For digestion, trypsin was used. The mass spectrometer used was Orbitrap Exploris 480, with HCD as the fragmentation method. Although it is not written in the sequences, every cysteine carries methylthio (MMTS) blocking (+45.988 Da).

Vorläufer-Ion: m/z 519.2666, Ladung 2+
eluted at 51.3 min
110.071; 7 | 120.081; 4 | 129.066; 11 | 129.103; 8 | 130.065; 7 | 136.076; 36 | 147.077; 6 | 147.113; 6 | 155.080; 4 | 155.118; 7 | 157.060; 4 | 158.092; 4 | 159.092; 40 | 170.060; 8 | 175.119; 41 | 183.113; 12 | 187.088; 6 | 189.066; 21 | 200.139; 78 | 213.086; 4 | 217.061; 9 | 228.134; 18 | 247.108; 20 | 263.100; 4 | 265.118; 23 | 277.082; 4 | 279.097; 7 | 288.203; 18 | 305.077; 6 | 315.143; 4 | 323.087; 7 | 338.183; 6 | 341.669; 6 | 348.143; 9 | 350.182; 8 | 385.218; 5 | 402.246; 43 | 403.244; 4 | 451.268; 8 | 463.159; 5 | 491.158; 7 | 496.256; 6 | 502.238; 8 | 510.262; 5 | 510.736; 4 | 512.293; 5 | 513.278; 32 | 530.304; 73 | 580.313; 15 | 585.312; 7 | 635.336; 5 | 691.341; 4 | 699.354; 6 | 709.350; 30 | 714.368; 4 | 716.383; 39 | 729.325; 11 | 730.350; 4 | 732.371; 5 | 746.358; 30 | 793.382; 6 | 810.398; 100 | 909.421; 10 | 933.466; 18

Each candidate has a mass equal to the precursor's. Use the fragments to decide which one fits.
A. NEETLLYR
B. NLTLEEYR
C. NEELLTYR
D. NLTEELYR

The answer is D.

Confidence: 99%
Explained peaks: 136.076 imm. Y; 158.092 y_1-NH3; 175.119 y_1; 200.139 a_2; 228.134 b_2; 338.183 y_2; 451.268 y_3; 510.262 prec-H2O²⁺; 580.313 y_4; 691.341 y_5-H2O; 709.350 y_5; 793.382 y_6-NH3; 810.398 y_6